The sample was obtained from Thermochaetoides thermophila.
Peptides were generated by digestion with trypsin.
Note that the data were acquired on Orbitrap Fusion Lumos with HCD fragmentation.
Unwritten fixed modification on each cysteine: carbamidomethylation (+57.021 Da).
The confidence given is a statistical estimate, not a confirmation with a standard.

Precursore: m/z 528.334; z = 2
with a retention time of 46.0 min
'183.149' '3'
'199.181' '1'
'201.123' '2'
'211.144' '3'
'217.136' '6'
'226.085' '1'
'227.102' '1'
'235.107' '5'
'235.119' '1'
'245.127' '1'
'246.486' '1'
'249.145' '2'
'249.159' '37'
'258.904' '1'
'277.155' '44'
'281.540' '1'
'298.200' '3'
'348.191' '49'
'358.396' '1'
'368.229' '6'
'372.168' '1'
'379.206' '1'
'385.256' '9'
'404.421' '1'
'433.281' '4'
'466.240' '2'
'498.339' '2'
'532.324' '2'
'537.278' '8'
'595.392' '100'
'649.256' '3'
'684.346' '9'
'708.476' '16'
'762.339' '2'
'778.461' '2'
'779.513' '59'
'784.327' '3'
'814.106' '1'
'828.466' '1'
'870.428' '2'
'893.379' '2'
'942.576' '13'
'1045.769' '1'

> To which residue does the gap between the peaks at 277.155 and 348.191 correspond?
Gap 71.036: alanine (A), residue mass 71.037.

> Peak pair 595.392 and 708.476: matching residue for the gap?
Taking the difference yields 113.084, in agreement with leucine or isoleucine (L/I), residue mass 113.084.

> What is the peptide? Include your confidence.
IYALPIPIR, 0.99

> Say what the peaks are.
[(183.149, "internal LP-CO"), (211.144, "internal LP"), (235.107, "internal YA"), (249.159, "a(2)"), (277.155, "b(2)"), (298.200, "y(5)++"), (348.191, "b(3)"), (368.229, "y(3)-NH3"), (385.256, "y(3)"), (498.339, "y(4)"), (595.392, "y(5)"), (708.476, "y(6)"), (779.513, "y(7)"), (942.576, "y(8)")]

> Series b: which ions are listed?
b2 and b3.

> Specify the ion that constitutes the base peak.
The peak at m/z 595.392 comes from y(5), that is, the last 5 residues (PIPIR), charge 1+.

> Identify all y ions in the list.
y3, y4, y5, y6, y7 and y8.

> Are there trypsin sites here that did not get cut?
Missed cleavages: none.